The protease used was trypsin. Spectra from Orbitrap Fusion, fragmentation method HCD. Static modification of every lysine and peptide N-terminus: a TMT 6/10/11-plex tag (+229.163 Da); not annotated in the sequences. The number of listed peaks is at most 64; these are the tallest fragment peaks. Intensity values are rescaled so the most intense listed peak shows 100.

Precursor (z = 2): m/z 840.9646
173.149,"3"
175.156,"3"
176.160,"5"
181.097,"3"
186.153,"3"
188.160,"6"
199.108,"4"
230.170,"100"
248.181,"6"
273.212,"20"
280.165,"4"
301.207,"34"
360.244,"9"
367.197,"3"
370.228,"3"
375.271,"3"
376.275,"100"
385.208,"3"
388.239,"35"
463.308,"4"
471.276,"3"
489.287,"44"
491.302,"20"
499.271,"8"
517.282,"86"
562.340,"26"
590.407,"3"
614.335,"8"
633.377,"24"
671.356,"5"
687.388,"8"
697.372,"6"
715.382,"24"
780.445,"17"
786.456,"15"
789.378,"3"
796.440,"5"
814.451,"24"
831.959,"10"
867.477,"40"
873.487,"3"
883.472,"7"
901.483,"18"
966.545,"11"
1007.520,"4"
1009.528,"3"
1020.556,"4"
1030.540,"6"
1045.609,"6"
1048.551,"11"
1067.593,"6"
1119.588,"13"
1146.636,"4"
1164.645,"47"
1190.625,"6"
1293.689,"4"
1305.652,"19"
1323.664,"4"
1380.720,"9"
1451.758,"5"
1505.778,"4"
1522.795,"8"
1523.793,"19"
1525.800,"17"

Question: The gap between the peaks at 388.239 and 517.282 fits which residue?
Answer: The residue mass of glutamate (E) is 129.043, which matches the gap of 129.043.

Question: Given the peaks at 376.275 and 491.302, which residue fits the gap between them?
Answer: The gap equals 115.027 and corresponds to aspartate (D), which has a residue mass of 115.027.

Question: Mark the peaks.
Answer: 376.275: y1 +K, 491.302: y2 +D, 562.340: y3 +A, 633.377: y4 +A, 780.445: y5 +F, 867.477: y6 +S, 966.545: y7 +V, 1067.593: y8 +T, 1164.645: y9 +P, 1293.689: y10 +E, 1380.720: y11 +S, 301.207: b1 +A, 388.239: b2 +S, 517.282: b3 +E, 614.335: b4 +P, 715.382: b5 +T, 814.451: b6 +V, 901.483: b7 +S, 1048.551: b8 +F, 1119.588: b9 +A, 1190.625: b10 +A, 1305.652: b11 +D, 1146.636: y9-H2O, 370.228: b2-H2O, 499.271: b3-H2O, 697.372: b5-H2O, 796.440: b6-H2O, 883.472: b7-H2O, 1030.540: b8-H2O, 273.212: a1, 360.244: a2, 489.287: a3, 687.388: a5, 786.456: a6, 873.487: a7, 1020.556: a8, 831.959: precursor-H2O²⁺, 181.097: internal PT-H2O, 199.108: internal PT, 385.208: internal PTVS, 230.170: tag ion

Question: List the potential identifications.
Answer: ASEPTVSFAADK
Confidence in the match: 99%
Runners-up: none

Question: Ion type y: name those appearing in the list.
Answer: y1, y2, y3, y4, y5, y6, y7, y8, y9, y10 and y11.

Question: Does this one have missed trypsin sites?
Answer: No, none.

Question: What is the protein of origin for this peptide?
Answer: Anon1A4 (Df31, O16043), residues 76 to 87.

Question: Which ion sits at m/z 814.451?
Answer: The peak at m/z 814.451 is b6: the first 6 residues (ASEPTV), charge 1+.